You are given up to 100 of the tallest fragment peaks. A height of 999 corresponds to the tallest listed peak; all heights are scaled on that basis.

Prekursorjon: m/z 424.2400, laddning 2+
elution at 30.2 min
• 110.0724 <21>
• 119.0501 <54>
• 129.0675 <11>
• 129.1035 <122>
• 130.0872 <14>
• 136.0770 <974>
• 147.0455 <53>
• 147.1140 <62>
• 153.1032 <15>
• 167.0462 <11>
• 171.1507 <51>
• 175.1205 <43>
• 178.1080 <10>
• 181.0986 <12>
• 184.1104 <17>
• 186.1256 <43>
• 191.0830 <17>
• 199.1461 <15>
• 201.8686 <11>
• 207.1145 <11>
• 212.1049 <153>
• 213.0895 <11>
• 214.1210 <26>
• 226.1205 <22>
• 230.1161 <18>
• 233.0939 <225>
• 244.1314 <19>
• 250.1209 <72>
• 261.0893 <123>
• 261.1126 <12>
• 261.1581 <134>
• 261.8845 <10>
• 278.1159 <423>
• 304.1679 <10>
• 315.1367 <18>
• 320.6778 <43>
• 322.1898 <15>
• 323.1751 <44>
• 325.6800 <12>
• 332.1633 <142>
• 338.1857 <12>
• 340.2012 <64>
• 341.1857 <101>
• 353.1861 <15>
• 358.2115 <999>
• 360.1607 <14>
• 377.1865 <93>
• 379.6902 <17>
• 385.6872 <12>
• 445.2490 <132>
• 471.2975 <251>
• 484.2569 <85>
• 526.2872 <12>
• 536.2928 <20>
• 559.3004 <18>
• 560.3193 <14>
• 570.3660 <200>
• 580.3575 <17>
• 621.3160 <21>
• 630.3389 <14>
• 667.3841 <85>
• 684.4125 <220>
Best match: YNVLPNK - 0.99
Calculated monoisotopic mass: 846.4600 Da; Intensity explained: 76%; Bond coverage: 6 of 6
Assignments:
| m/z | ion |
|---|---|
| 147.1140 | y1+ |
| 261.1581 | y2+ |
| 358.2115 | y3+ |
| 471.2975 | y4+ |
| 570.3660 | y5+ |
| 684.4125 | y6+ |
| 278.1159 | b2+ |
| 377.1865 | b3+ |
| 129.1035 | y1-H2O+ |
| 130.0872 | y1-NH3+ |
| 244.1314 | y2-NH3+ |
| 340.2012 | y3-H2O+ |
| 341.1857 | y3-NH3+ |
| 667.3841 | y6-NH3+ |
| 261.0893 | b2-NH3+ |
| 360.1607 | b3-NH3+ |
| 250.1209 | a2+ |
| 184.1104 | internal PN-CO |
| 186.1256 | internal NV-CO |
| 212.1049 | internal PN |
| 214.1210 | internal NV |
| 136.0770 | immonium Y |

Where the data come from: The sample was prepared from Homo sapiens. Fragmentation mode: HCD.